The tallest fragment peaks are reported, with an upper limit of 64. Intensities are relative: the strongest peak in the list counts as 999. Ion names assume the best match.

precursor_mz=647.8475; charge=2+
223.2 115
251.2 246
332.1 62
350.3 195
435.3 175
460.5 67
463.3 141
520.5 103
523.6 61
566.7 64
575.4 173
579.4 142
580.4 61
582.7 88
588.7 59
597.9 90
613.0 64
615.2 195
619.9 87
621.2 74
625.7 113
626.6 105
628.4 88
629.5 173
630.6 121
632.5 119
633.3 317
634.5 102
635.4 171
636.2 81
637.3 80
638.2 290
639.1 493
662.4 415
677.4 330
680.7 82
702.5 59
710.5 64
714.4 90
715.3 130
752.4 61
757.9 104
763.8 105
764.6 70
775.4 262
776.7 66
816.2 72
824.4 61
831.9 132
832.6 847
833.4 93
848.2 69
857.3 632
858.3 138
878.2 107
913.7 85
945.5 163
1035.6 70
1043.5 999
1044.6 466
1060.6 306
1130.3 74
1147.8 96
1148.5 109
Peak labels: 460.5 is y4, 575.4 is y5, 662.4 is y6, 775.4 is y7, 832.6 is y8, 945.5 is y9, 1060.6 is y10, 1147.8 is y11, 350.3 is b3, 463.3 is b4, 633.3 is b6, 1035.6 is b10, 1148.5 is b11, 332.1 is b3-H2O, 435.3 is a4, 639.1 is parent-H2O²⁺, 634.5 is b6 isotope, 833.4 is y8 isotope
Plausible peptides: {"FSDLGLSDSILK": "very high"}
Precursor error: -0.9 ppm | Share of listed intensity explained: 38% | Bonds covered: 10 of 11 | Order not shown by the fragments: S9-I10

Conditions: The study covers Bathymodiolus thermophilus and Bathymodiolus azoricus. Experimental condition: material: gill tissue. The proteins had been digested by trypsin. MS2 resolution: low (0.5 m/z tolerance).